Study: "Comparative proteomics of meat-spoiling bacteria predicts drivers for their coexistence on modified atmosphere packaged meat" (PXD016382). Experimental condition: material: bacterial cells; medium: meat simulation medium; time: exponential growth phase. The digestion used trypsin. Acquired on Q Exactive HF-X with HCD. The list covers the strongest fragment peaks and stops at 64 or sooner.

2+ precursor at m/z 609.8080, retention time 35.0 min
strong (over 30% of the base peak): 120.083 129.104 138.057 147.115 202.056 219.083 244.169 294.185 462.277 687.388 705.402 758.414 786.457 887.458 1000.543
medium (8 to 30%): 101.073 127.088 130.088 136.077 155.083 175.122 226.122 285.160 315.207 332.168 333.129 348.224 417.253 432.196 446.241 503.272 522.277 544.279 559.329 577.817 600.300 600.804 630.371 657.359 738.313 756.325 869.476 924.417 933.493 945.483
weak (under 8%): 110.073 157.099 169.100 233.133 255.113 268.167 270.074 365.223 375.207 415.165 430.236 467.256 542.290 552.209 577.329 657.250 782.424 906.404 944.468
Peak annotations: y1 +K = 147.115 | y2 +P = 244.169 | y3 +A = 315.207 | y4 +D = 430.236 | y5 +N = 544.279 | y6 +I = 657.359 | y7 +T = 758.414 | y8 +E = 887.458 | y9 +L = 1000.543 | b2 +AM[+15.9949] = 219.083 | b3 +L = 332.168 | y1-H2O = 129.104 | y1-NH3 = 130.088 | b2-CH4SO = 155.083 | b3-CH4SO = 268.167 | precursor-CH4SO²⁺ = 577.817 | precursor-H2O²⁺ = 600.804
Proposed sequence: AM[+15.9949]LETINDAPK
Chance of being right: 0.90
Other possibilities: nothing close
PTMs: oxidation on M2
Measured neutral mass: 1217.601 Da
Order taken from the database: A1-M2